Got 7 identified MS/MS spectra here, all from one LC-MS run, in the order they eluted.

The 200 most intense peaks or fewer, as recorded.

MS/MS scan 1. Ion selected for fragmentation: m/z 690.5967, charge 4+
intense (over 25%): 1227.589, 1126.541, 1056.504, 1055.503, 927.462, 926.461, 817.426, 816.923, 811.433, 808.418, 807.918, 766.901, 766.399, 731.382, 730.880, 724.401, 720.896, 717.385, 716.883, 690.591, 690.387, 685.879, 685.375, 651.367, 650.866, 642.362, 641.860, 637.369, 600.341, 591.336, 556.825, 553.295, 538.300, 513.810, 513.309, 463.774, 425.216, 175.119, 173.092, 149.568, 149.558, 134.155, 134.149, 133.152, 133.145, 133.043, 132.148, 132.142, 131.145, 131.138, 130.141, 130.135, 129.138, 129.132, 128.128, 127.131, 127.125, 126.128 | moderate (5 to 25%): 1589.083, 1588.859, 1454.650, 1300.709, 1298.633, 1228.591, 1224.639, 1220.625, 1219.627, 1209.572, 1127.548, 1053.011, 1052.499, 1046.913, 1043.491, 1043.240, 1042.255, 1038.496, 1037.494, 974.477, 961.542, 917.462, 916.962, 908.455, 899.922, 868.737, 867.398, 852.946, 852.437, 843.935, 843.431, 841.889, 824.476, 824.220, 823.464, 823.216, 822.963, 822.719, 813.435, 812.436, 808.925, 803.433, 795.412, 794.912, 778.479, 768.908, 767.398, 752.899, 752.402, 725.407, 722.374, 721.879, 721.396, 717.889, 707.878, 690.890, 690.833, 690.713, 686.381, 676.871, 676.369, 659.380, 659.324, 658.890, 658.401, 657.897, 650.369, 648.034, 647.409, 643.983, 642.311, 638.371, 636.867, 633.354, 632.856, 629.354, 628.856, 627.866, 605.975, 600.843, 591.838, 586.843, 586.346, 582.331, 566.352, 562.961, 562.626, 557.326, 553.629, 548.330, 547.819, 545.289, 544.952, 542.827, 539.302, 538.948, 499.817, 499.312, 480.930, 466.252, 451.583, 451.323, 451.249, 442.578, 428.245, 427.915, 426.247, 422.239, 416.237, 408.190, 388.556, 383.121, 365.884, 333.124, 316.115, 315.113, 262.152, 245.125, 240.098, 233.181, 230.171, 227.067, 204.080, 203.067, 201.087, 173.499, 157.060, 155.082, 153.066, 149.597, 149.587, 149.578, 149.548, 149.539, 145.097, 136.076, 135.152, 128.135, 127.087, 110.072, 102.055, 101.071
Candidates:
1. [TMTpro]-ERPAPAVSSTC[Carbamidomethyl]ATAEDSSVLYSR as its M+1 isotope, probability 99%
Formula: C109[13C]7H189N31[15N]2O42S | Share of listed intensity explained: 67% | Cleavages seen: 17 of 22 | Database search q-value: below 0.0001 | Organism: Mus musculus | Order not fixed by the main ion series: E1-A6
What each peak is: 102.06 imm(E), 126.13 tag reporter, 127.13 tag reporter, 127.13 tag reporter, 128.13 tag reporter, 128.14 tag reporter, 129.13 tag reporter, 129.14 tag reporter, 130.14 tag reporter, 130.14 tag reporter, 131.14 tag reporter, 131.15 tag reporter, 132.14 tag reporter, 132.15 tag reporter, 133.04 imm(C(cam)), 133.15 tag reporter, 133.15 tag reporter, 134.15 tag reporter, 134.16 tag reporter, 135.15 tag reporter, 136.08 imm(Y), 145.10 internal AT-CO, 155.08 internal AT-H2O, 173.09 internal AT, 175.12 y1+, 201.09 internal AE, 203.07 internal DS, 245.13 y2-NH3+, 262.15 y2+, 315.11 internal TC[Carbamidomethyl]A-H2O, 316.12 internal AED, 333.12 internal TC[Carbamidomethyl]A, 408.19 y3-NH3+, 425.22 y3+, 463.77 b6++, 513.31 b7++, 513.81 b7++ iso1, 538.30 y4+, 539.30 y4+ iso1, 547.82 b8-H2O++, 556.83 b8++, 557.33 b8++ iso1, 591.34 b9-H2O++, 591.84 b9-H2O++ iso1, 600.34 b9++, 600.84 b9++ iso1, 637.37 y5+, 638.37 y5+ iso1, 641.86 b10-H2O++, 642.36 b10-H2O++ iso1, 650.87 b10++, 651.37 b10++ iso1, 721.88 b11-H2O++, 722.37 b11-NH3++, 724.40 y6+, 725.41 y6+ iso1, 730.88 b11++, 731.38 b11++ iso1, 766.40 b12++, 766.90 b12++ iso1, 767.40 b12++ iso2, 807.92 b13-H2O++, 808.42 b13-H2O++ iso1, 808.93 b13-H2O++ iso2, 811.43 y7+, 812.44 y7+ iso1, 813.44 y7+ iso2, 816.92 b13++, 817.43 b13++ iso1, 843.43 b14-H2O++, 843.94 b14-NH3++, 852.44 b14++, 852.95 b14++ iso1, 908.46 y8-H2O+, 916.96 b15++, 917.46 b15++ iso1, 926.46 y8+, 927.46 y8+ iso1, 974.48 b16++, 1037.49 y9-H2O+, 1038.50 y9-H2O+ iso1, 1052.50 b18-H2O++, 1055.50 y9+, 1056.50 y9+ iso1, 1126.54 y10+, 1127.55 y10+ iso1, 1209.57 y11-H2O+, 1227.59 y11+, 1228.59 y11+ iso1, 1298.63 y12+

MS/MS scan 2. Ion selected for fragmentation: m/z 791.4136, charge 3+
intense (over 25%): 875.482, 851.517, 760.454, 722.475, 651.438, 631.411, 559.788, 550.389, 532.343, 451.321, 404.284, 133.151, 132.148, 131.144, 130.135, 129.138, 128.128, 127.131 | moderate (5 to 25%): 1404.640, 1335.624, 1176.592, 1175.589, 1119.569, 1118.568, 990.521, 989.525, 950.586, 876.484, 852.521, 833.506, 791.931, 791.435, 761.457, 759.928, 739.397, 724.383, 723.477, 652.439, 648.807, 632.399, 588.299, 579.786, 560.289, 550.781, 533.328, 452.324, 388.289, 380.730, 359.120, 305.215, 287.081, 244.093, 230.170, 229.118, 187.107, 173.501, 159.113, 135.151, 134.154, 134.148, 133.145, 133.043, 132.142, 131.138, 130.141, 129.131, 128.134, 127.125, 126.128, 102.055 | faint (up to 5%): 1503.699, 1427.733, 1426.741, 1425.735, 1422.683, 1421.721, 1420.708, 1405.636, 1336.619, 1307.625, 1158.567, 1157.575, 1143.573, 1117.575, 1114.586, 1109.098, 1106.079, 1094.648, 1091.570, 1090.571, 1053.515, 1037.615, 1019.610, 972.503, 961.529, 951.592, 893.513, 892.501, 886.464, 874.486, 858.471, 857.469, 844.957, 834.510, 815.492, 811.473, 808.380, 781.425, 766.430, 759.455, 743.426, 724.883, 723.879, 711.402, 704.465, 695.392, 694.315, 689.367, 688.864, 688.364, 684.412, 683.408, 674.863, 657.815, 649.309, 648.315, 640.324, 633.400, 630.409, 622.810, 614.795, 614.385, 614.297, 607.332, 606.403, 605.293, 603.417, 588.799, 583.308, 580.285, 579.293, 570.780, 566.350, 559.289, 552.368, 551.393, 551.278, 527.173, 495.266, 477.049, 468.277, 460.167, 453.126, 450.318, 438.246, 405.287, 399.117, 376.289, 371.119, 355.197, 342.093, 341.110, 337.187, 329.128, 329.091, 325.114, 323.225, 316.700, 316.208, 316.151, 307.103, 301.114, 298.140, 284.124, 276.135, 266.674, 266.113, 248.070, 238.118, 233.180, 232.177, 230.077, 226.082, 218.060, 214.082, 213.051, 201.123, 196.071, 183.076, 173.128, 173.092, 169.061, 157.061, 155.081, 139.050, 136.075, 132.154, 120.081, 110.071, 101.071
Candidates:
1. [TMTpro]-VQVQ[Deamidated]DNEGC[Carbamidomethyl]SVEATVK[TMTpro], probability 90%
2. [TMTpro]-VQ[Deamidated]VQDNEGC[Carbamidomethyl]SVEATVK[TMTpro], probability 5%
Formula: C87[13C]14H168N22[15N]4O36S | Precursor mass error: +0.1 ppm | Share of listed intensity explained: 71% | Cleavages seen: 15 of 15 | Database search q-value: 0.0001 | Organism: Mus musculus | Order not fixed by the main ion series: none
What each peak is under the best match: 101.07 imm(Q), 102.06 imm(E), 126.13 tag reporter, 127.13 tag reporter, 127.13 tag reporter, 128.13 tag reporter, 128.13 tag reporter, 129.13 tag reporter, 129.14 tag reporter, 130.14 tag reporter, 130.14 tag reporter, 131.14 tag reporter, 131.14 tag reporter, 132.14 tag reporter, 132.15 tag reporter, 132.15 tag reporter, 133.04 imm(C(cam)), 133.15 tag reporter, 133.15 tag reporter, 134.15 tag reporter, 134.15 tag reporter, 135.15 tag reporter, 155.08 internal AT-H2O, 159.11 internal SV-CO, 173.09 internal AT, 173.13 internal TV-CO, 187.11 internal SV, 201.12 internal TV, 218.06 internal GC[Carbamidomethyl], 226.08 internal NE-H2O, 229.12 internal VQ[Deamidated], 230.08 internal DN, 244.09 internal NE, 248.07 internal C[Carbamidomethyl]S, 298.14 internal SVE-H2O, 301.11 internal NEG, 305.22 tag ion, 316.15 internal SVE, 359.12 internal Q[Deamidated]DN, 376.29 a1+, 404.28 b1+, 405.29 b1+ iso1, 451.32 y1+, 452.32 y1+ iso1, 532.34 b2+, 550.39 y2+, 551.39 y2+ iso1, 603.42 a3+, 614.39 b3-NH3+, 631.41 b3+, 651.44 y3+, 652.44 y3+ iso1, 704.47 y4-H2O+, 722.48 y4+, 723.48 y4+ iso1, 743.43 b4-NH3+, 760.45 b4+, 761.46 b4+ iso1, 833.51 y5-H2O+, 834.51 y5-H2O+ iso1, 851.52 y5+, 852.52 y5+ iso1, 857.47 b5-H2O+, 858.47 b5-H2O+ iso1, 875.48 b5+, 876.48 b5+ iso1, 950.59 y6+, 951.59 y6+ iso1, 961.53 a6+, 972.50 b6-NH3+, 989.53 b6+, 990.52 b6+ iso1, 1019.61 y7-H2O+, 1037.62 y7+, 1090.57 a7+, 1091.57 a7+ iso1, 1118.57 b7+, 1119.57 b7+ iso1, 1157.58 b8-H2O+, 1158.57 b8-NH3+, 1175.59 b8+, 1176.59 b8+ iso1, 1307.63 a9+, 1335.62 b9+, 1336.62 b9+ iso1, 1404.64 b10-H2O+, 1405.64 b10-H2O+ iso1, 1503.70 b11-H2O+

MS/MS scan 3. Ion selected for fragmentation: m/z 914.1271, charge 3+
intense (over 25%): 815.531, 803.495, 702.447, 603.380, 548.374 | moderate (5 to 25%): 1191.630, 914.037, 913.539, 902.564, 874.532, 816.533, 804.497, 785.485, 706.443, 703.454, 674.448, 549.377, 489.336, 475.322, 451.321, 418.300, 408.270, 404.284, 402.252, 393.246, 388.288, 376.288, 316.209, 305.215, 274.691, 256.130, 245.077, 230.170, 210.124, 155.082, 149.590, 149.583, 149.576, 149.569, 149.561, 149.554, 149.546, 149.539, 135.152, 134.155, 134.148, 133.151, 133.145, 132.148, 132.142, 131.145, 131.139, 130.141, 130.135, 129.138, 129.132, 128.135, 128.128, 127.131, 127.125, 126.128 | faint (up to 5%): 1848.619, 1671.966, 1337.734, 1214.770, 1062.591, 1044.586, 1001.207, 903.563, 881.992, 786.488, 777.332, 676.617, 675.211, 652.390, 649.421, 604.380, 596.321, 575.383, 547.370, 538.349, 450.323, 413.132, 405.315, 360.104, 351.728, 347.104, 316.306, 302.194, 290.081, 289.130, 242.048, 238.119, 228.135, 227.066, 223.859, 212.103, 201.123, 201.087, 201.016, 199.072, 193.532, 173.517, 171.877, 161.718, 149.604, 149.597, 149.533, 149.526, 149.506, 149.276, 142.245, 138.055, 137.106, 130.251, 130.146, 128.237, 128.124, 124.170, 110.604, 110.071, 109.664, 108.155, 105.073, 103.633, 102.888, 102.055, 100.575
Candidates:
1. [TMTpro]-VAQVLSC[Carbamidomethyl]EGEDEDEAPGTPK[TMTpro] as its M+1 isotope, probability 99%
Formula: C103[13C]14H189N25[15N]4O43S | Share of listed intensity explained: 75% | Cleavages seen: 14 of 19 | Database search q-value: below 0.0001 | Organism: Mus musculus | Order not fixed by the main ion series: G9-E14
What each peak is: 102.06 imm(E), 126.13 tag reporter, 127.13 tag reporter, 127.13 tag reporter, 128.12 tag reporter, 128.13 tag reporter, 128.14 tag reporter, 129.13 tag reporter, 129.14 tag reporter, 130.14 tag reporter, 130.14 tag reporter, 130.15 tag reporter, 131.14 tag reporter, 131.15 tag reporter, 132.14 tag reporter, 132.15 tag reporter, 133.15 tag reporter, 133.15 tag reporter, 134.15 tag reporter, 134.16 tag reporter, 135.15 tag reporter, 155.08 internal PG, 201.09 internal EA, 201.12 internal LS, 227.07 internal ED-H2O, 228.14 internal QV, 238.12 internal PGT-H2O, 245.08 internal ED, 256.13 internal PGT, 274.69 y2++, 290.08 internal C[Carbamidomethyl]E, 305.22 tag ion, 316.21 y3-H2O++, 347.10 internal C[Carbamidomethyl]EG, 360.10 internal DED, 376.29 a1+, 393.25 y5-H2O++, 402.25 y5++, 404.28 b1+, 451.32 y1+, 475.32 b2+, 548.37 y2+, 549.38 y2+ iso1, 575.38 a3+, 603.38 b3+, 604.38 b3+ iso1, 649.42 y3+, 674.45 a4+, 702.45 b4+, 703.45 b4+ iso1, 706.44 y4+, 785.49 y5-H2O+, 786.49 y5-H2O+ iso1, 803.50 y5+, 804.50 y5+ iso1, 815.53 b5+, 816.53 b5+ iso1, 874.53 y6+, 902.56 b6+, 903.56 b6+ iso1, 1044.59 b7-H2O+, 1062.59 b7+, 1191.63 b8+

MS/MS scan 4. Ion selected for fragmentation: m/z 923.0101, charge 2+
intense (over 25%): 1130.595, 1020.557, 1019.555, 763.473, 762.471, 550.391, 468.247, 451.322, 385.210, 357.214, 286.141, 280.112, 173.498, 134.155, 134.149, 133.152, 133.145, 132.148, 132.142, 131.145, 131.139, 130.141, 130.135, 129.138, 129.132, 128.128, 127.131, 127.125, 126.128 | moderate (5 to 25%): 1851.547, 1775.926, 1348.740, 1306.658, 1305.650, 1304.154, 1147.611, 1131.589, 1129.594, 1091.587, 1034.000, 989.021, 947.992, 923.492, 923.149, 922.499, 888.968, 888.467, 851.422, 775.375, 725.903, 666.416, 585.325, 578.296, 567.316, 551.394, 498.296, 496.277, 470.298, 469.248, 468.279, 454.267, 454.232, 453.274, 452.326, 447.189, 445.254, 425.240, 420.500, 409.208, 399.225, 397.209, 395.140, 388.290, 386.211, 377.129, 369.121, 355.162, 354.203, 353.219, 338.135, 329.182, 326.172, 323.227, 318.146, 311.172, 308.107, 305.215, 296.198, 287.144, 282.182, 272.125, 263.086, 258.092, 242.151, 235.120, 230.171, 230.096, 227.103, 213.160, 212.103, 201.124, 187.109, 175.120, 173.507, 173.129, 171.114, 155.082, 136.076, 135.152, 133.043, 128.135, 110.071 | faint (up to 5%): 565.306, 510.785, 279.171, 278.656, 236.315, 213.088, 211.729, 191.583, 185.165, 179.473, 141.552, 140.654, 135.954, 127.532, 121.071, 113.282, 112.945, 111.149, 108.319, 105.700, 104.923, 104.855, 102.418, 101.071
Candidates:
1. LGDVISIQPC[Carbamidomethyl]PDVK[TMTpro], probability 99%
Formula: C75[13C]7H138N18[15N]2O25S | Precursor mass error: +1.0 ppm | Share of listed intensity explained: 61% | Cleavages seen: 10 of 13 | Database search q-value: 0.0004 | Organism: Mus musculus | Order not fixed by the main ion series: L1-G2, P9-C10, P11-D12
What each peak is: 101.07 imm(Q), 126.13 tag reporter, 127.13 tag reporter, 127.13 tag reporter, 128.13 tag reporter, 128.14 tag reporter, 129.13 tag reporter, 129.14 tag reporter, 130.14 tag reporter, 130.14 tag reporter, 131.14 tag reporter, 131.15 tag reporter, 132.14 tag reporter, 132.15 tag reporter, 133.04 imm(C(cam)), 133.15 tag reporter, 133.15 tag reporter, 134.15 tag reporter, 134.16 tag reporter, 135.15 tag reporter, 171.11 b2+, 272.13 internal GDV, 286.14 b3+, 287.14 b3+ iso1, 305.22 tag ion, 311.17 internal SIQ-H2O, 329.18 internal SIQ, 357.21 a4+, 385.21 b4+, 386.21 b4+ iso1, 451.32 y1+, 452.33 y1+ iso1, 470.30 a5+, 498.30 b5+, 550.39 y2+, 551.39 y2+ iso1, 565.31 y7-H2O++, 567.32 b6-H2O+, 585.33 b6+, 762.47 y4+, 763.47 y4+ iso1, 1019.56 y6+, 1020.56 y6+ iso1, 1129.59 y7-H2O+, 1130.60 y7-NH3+, 1131.59 y7-NH3+ iso1, 1147.61 y7+

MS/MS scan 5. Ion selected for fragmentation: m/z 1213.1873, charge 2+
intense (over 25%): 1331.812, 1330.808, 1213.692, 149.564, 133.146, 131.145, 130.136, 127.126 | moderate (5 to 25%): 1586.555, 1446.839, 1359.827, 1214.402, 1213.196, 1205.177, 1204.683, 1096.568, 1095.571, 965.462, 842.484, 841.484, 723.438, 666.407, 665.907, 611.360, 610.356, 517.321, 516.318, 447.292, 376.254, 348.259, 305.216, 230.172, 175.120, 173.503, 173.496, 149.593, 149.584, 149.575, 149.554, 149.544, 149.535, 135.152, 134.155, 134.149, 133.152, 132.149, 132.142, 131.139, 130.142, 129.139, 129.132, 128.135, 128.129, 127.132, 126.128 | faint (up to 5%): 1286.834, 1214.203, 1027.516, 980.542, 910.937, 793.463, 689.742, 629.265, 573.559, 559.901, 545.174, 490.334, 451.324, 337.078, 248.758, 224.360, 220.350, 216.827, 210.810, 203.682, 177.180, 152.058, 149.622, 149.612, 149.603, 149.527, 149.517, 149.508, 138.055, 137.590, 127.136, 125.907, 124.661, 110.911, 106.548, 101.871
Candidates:
1. [TMTpro]-AAYLQEN[Deamidated]GK[TMTpro]PLDEVLR, probability 90%
Formula: C96[13C]14H179N23[15N]4O33 | Precursor mass error: +3.7 ppm | Share of listed intensity explained: 64% | Cleavages seen: 9 of 15 | Organism: Mus musculus | Order not fixed by the main ion series: Q5-E6, G8-K9, P10-D12, E13-L15
What each peak is: 126.13 tag reporter, 127.13 tag reporter, 127.13 tag reporter, 127.14 tag reporter, 128.13 tag reporter, 128.14 tag reporter, 129.13 tag reporter, 129.14 tag reporter, 130.14 tag reporter, 130.14 tag reporter, 131.14 tag reporter, 131.15 tag reporter, 132.14 tag reporter, 132.15 tag reporter, 133.15 tag reporter, 133.15 tag reporter, 134.15 tag reporter, 134.16 tag reporter, 135.15 tag reporter, 175.12 y1+, 305.22 tag ion, 348.26 a1+, 376.25 b1+, 447.29 b2+, 490.33 internal GK[TMTpro], 516.32 y4+, 517.32 y4+ iso1, 610.36 b3+, 611.36 b3+ iso1, 665.91 y9++, 666.41 y9++ iso1, 723.44 b4+, 841.48 y7+, 842.48 y7+ iso1, 980.54 b6+, 1095.57 b7+, 1096.57 b7+ iso1, 1204.68 prec-NH3++, 1205.18 prec-NH3++ iso1, 1213.20 prec++, 1330.81 y9+, 1331.81 y9+ iso1

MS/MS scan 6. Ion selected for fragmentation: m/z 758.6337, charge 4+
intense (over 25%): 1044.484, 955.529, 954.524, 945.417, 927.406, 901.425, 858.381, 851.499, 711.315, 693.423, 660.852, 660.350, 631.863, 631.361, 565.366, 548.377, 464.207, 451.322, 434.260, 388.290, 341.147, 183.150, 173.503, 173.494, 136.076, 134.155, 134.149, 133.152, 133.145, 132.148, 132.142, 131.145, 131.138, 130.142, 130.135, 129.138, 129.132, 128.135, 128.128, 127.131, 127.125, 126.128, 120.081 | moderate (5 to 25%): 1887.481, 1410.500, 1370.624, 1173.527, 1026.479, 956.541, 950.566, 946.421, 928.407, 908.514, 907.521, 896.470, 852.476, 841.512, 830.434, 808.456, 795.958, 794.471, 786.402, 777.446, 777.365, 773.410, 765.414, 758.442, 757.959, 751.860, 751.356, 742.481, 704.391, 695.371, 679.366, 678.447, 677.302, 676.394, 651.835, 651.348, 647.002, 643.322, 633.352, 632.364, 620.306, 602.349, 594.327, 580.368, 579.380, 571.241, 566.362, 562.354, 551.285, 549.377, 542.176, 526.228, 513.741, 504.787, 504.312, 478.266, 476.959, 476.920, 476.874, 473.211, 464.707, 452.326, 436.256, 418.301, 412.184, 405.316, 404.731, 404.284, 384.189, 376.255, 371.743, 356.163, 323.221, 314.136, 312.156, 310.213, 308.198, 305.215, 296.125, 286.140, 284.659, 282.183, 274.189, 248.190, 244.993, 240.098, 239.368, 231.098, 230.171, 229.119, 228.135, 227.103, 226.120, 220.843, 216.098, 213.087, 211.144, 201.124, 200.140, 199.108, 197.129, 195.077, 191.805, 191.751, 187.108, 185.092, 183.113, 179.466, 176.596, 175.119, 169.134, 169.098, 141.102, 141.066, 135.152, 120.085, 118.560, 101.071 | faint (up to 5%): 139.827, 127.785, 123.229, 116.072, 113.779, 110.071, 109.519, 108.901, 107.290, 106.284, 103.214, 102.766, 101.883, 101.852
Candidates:
1. [TMTpro]-MDC[Carbamidomethyl]FSVETNLPLPAGDANTNQK[TMTpro] as its M+1 isotope, probability 90%
2. [TMTpro]-MDC[Carbamidomethyl]FSVETN[Deamidated]LPLPAGDANTNQK[TMTpro], probability 10%
Formula: C117[13C]14H210N30[15N]4O43S2 | Share of listed intensity explained: 46% | Cleavages seen: 14 of 21 | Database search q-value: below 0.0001 | Organism: Mus musculus | Order not fixed by the main ion series: T8-L10, P11-L12, P13-A17
What each peak is under the best match: 101.07 imm(Q), 120.08 imm(F), 126.13 tag reporter, 127.13 tag reporter, 127.13 tag reporter, 128.13 tag reporter, 128.14 tag reporter, 129.13 tag reporter, 129.14 tag reporter, 130.14 tag reporter, 130.14 tag reporter, 131.14 tag reporter, 131.15 tag reporter, 132.14 tag reporter, 132.15 tag reporter, 133.15 tag reporter, 133.15 tag reporter, 134.15 tag reporter, 134.16 tag reporter, 135.15 tag reporter, 226.12 internal PAG, 282.18 internal LPA, 305.22 tag ion, 308.20 internal PLP, 341.15 internal PAGD, 412.18 internal PAGDA, 436.26 b1+, 451.32 y1+, 452.33 y1+ iso1, 526.23 internal PAGDAN, 551.29 b2+, 562.35 y2-NH3+, 579.38 y2+, 651.35 y10-H2O++, 651.84 y10-NH3++, 660.35 y10++, 660.85 y10++ iso1, 676.39 y3-NH3+, 693.42 y3+, 711.32 b3+, 765.41 y12++, 777.45 y4-NH3+, 794.47 y4+, 858.38 b4+, 908.51 y5+, 927.41 b5-H2O+, 928.41 b5-H2O+ iso1, 945.42 b5+, 946.42 b5+ iso1, 1026.48 b6-H2O+, 1044.48 b6+, 1173.53 b7+

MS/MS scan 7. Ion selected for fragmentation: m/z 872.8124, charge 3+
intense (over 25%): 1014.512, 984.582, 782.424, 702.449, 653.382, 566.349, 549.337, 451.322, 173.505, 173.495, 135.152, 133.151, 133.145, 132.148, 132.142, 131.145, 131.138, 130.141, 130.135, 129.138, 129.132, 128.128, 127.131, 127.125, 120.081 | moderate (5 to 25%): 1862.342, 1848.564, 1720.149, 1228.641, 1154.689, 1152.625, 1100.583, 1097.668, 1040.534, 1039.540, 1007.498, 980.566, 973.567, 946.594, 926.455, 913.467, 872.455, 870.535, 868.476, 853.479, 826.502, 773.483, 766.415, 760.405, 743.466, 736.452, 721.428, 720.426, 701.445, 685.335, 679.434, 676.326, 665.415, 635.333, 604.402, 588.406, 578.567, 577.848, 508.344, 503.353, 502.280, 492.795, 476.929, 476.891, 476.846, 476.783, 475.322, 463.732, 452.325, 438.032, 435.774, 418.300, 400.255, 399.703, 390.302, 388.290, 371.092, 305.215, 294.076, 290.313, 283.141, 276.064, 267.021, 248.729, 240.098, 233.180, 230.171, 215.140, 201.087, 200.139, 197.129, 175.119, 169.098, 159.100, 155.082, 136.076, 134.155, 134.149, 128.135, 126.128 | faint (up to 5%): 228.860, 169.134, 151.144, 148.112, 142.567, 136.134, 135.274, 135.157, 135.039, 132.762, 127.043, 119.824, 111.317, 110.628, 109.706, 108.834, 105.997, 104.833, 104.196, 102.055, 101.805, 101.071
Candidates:
1. [TMTpro]-LGINPANIGFSTLTMESDK[TMTpro], probability 99%
Formula: C103[13C]14H192N24[15N]4O36S | Precursor mass error: +1.1 ppm | Share of listed intensity explained: 57% | Cleavages seen: 15 of 18 | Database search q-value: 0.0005 | Specificity: one end was not made by the enzyme | Order not fixed by the main ion series: P5-A6, F10-S11, T12-L13
What each peak is: 102.06 imm(E), 120.08 imm(F), 126.13 tag reporter, 127.13 tag reporter, 127.13 tag reporter, 128.13 tag reporter, 128.14 tag reporter, 129.13 tag reporter, 129.14 tag reporter, 130.14 tag reporter, 130.14 tag reporter, 131.14 tag reporter, 131.15 tag reporter, 132.14 tag reporter, 132.15 tag reporter, 133.15 tag reporter, 133.15 tag reporter, 134.15 tag reporter, 134.16 tag reporter, 135.15 tag reporter, 135.16 tag reporter, 283.14 internal NPA, 305.22 tag ion, 390.30 a1+, 418.30 b1+, 451.32 y1+, 452.33 y1+ iso1, 475.32 b2+, 566.35 y2+, 588.41 b3+, 653.38 y3+, 702.45 b4+, 782.42 y4+, 870.54 b6+, 913.47 y5+, 984.58 b7+, 1014.51 y6+, 1097.67 b8+, 1154.69 b9+, 1228.64 y8+

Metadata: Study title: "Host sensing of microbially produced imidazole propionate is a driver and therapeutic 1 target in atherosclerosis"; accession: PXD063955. The biological material was derived from Mus musculus. Proteolysis was carried out with trypsin. Mass spectrometer: Orbitrap Fusion. Fragmentation method: HCD.